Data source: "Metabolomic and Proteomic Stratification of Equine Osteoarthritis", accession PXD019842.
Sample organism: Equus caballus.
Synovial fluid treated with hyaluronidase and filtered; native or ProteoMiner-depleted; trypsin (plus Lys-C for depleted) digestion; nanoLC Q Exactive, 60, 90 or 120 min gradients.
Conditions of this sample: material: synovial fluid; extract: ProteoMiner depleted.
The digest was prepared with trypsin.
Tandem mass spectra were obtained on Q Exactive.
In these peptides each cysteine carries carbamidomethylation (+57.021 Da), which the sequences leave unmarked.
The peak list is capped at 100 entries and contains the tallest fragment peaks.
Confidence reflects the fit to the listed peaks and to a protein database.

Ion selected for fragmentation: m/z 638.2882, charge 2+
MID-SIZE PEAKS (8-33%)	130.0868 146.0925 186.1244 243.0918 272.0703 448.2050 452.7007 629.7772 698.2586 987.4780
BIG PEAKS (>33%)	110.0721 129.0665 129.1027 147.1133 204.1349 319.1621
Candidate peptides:
* QCTSTHLEN[Deamidated]GK (near certain)
Mods: deamidation on N9
Mass error: +4.5 ppm
Intensity explained: 84%
Backbone bonds with an ion: 5 of 10
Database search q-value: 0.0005
From protein: Complement factor H (CFH, A0A9L0SDG6)
Taxon: Equus caballus
Assignments: imm H at 110.0721, y1-H2O at 129.1027, y1-NH3 at 130.0868, y1 at 147.1133, y2-H2O at 186.1244, y2 at 204.1349, b2-NH3 at 272.0703, y3 at 319.1621, y4 at 448.2050, parent-NH3^2 at 629.7772, b6-NH3 at 698.2586, y9 at 987.4780